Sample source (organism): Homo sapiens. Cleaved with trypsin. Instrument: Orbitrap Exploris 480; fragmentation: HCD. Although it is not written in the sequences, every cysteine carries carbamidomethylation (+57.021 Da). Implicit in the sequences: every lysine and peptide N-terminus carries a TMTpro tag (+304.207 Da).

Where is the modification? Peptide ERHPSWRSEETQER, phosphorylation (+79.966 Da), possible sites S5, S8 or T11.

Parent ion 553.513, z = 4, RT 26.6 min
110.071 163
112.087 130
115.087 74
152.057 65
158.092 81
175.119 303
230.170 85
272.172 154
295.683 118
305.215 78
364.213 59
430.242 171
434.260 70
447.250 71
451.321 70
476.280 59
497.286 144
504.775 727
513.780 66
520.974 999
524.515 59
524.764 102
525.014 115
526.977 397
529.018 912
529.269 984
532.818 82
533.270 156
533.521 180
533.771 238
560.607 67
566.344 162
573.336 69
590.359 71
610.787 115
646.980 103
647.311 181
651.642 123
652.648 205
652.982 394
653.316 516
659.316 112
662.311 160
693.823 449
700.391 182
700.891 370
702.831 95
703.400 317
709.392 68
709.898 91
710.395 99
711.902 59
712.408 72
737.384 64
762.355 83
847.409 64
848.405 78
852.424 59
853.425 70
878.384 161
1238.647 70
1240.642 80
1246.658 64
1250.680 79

Assigned site S5: ERHPS(ph)WRSEETQER. What is seen for y(9)^2+ at 610.787 and y(7) at 878.384 fits S5 and does not fit S8. S5 fits y(4) at 533.270, y(5) at 662.311 and y(7) at 878.384; the alternative, T11, fails to.

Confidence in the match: confident, 99%
Marked peaks: 110.071: imm H, 112.087: imm R-NH3, 158.092: y(1)-NH3, 175.119: y(1), 295.683: b(2)^2+, 305.215: tag ion, 364.213: b(3)^2+, 434.260: b(1), 447.250: b(5)-H3PO4^2+, 529.018: parent-H3PO4^4+, 529.269: parent-H3PO4^4+ 13C, 533.270: y(4), 573.336: b(2)-NH3, 590.359: b(2), 610.787: y(9)^2+, 662.311: y(5), 693.823: y(11)-H3PO4^2+, 710.395: b(3)-NH3, 762.355: y(12)-H3PO4^2+, 878.384: y(7)